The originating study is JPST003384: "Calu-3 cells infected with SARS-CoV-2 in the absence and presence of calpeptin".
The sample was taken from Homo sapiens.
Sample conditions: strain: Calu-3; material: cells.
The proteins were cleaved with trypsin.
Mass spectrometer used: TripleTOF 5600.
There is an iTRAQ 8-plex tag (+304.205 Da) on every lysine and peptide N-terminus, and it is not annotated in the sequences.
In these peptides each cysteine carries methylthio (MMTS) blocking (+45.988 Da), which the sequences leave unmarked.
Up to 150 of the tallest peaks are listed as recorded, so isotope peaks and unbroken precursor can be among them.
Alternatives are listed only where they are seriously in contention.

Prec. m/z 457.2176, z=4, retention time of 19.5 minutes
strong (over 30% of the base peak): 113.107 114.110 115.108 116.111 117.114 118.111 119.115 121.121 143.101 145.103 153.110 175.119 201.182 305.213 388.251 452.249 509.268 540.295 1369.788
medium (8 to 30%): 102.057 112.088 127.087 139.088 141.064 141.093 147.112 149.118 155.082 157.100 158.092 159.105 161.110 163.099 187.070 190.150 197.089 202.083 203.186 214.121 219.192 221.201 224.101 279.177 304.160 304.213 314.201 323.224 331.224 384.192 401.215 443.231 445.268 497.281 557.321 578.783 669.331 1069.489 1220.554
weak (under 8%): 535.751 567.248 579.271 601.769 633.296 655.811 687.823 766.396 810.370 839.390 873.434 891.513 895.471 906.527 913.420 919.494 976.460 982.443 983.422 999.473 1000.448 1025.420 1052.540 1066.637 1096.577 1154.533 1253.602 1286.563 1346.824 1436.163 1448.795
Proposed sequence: M(+15.99)GPSGGEGM(+15.99)EPERR [very high, 98%]
Modified residues: oxidation on M1 and oxidation on M9
Monoisotopic mass: 1824.8401 Da
Mass error: +0.6 ppm
Explained intensity: 48%
Protein match: LIM and SH3 domain protein 1 (LASP1, Q14847)
Protein positions: 131-144
Taxon: Homo sapiens
Precursor neutral mass: 1824.841 Da
Order not fixed by the main ion series: G5-E10, P11-E12
Ions assigned: 102.057 immonium E; 112.088 immonium R-NH3; 113.107 reporter; 114.110 reporter; 115.108 reporter; 116.111 reporter; 117.114 reporter; 118.111 reporter; 119.115 reporter; 121.121 reporter; 158.092 y1-NH3; 175.119 y1; 202.083 SGG internal; 305.213 cleaved tag; 331.224 y2; 443.231 y3-NH3; 445.268 b2-CH4SO; 452.249 b1; 509.268 b2; 540.295 y4-NH3; 557.321 y4; 567.248 y10²⁺; 601.769 y11-H2O²⁺; 669.331 y5-NH3; 1220.554 y11